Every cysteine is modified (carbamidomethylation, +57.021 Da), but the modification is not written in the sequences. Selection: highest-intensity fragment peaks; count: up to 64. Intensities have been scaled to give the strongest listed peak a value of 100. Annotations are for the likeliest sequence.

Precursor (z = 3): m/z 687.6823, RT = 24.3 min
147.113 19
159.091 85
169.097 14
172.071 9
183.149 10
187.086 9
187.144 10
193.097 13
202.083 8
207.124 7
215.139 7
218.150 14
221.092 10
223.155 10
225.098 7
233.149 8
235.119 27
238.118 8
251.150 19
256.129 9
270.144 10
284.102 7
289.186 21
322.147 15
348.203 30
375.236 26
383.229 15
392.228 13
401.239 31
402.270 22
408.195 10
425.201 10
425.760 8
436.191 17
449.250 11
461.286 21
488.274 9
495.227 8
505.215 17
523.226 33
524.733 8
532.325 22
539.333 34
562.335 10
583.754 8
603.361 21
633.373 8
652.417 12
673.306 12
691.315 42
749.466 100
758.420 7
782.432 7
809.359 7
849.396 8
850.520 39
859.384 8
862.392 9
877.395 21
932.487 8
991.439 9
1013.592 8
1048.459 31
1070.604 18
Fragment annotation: {"y1": 147.113, "y2": 218.150, "y3": 289.186, "y4": 402.270, "y5": 539.333, "y6": 652.417, "y7": 749.466, "y7++": 375.236, "y8": 850.520, "y8++": 425.760, "y10": 1070.604, "b3": 202.083, "b5": 436.191, "b6": 523.226, "b8": 691.315, "b9": 877.395, "b10": 991.439, "b11": 1048.459, "b11++": 524.733, "b6-H2O": 505.215, "b8-H2O": 673.306, "b9-H2O": 859.384, "a6": 495.227, "a9": 849.396, "int. PA": 169.097, "int. NG": 172.071, "int. GY-CO": 193.097, "int. PH-CO": 207.124, "int. GY": 221.092, "int. LH-CO": 223.155, "int. HS": 225.098, "int. PH": 235.119, "int. SPA-H2O": 238.118, "int. LH": 251.150, "int. SPA": 256.129, "int. PLH": 348.203, "int. TPLH": 449.250, "int. PLHI": 461.286, "int. PLHIA": 532.325, "int. PLHIAA": 603.361, "imm(W)": 159.091}
Leading candidate: GGSPHSPAWNGYTPLHIAAK
P(correct): 99%
Theoretical neutral mass: 2060.0228 Da | Bonds covered: 15 of 19 | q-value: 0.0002 | Residues whose order the peaks leave open: G1-S3, P4-H5, P7-A8

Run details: Proteins were subjected to digestion with trypsin. Which instrument and fragmentation? Q Exactive HF and HCD.